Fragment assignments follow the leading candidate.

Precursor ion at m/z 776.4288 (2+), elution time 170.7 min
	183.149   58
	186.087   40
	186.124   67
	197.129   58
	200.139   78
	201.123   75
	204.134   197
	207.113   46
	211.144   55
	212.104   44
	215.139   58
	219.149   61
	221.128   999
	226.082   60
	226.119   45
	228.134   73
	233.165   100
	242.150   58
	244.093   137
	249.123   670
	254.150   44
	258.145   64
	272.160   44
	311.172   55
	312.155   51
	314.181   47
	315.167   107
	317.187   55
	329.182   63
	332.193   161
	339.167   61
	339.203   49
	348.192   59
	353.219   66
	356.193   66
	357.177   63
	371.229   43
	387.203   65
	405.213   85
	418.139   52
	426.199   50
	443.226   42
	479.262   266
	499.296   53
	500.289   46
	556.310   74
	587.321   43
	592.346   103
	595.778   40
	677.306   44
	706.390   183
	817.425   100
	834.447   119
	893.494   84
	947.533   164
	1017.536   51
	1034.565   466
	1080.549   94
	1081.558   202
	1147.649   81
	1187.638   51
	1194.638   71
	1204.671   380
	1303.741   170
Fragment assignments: 204.134 y2 +GK, 332.193 y3 +Q, 479.262 y4 +F, 592.346 y5 +I, 706.390 y6 +N, 834.447 y7 +Q, 947.533 y8 +L, 1034.565 y9 +S, 1147.649 y10 +L, 1204.671 y11 +G, 1303.741 y12 +V, 249.123 b2 +TF, 348.192 b3 +V, 405.213 b4 +G, 186.124 y2-H2O, 314.181 y3-H2O, 315.167 y3-NH3, 817.425 y7-NH3, 1017.536 y9-NH3, 1187.638 y11-NH3, 387.203 b4-H2O, 500.289 b5-H2O, 587.321 b6-H2O, 221.128 a2, 186.087 internal QG, 200.139 internal NI-CO, 201.123 internal LS, 228.134 internal NI, 242.150 internal LQ, 258.145 internal GLS, 311.172 internal SLQ-H2O, 329.182 internal SLQ, 356.193 internal LQN, 371.229 internal GLSL, 443.226 internal SLQN
Rank 1: TFVGLSLQNIFQGK (0.99)
PTMs: none; Calculated monoisotopic mass: 1550.8457 Da; Intensity explained: 74%; Cleavages seen: 11 of 13; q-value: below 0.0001; From protein: LPS-assembly protein LptD central domain-containing protein (CT0523, Q8KF09); Precursor neutral mass: 1550.843 Da; Order taken from the database: T1-F2, G13-K14

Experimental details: The analysed material came from Chlorobaculum tepidum TLS. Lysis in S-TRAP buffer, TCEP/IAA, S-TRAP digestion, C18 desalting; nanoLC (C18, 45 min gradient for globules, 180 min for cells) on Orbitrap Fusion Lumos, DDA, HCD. The sample: material: whole cell lysate; time: 20 hours post incubation. Digest: trypsin. Note that fragmentation was by HCD.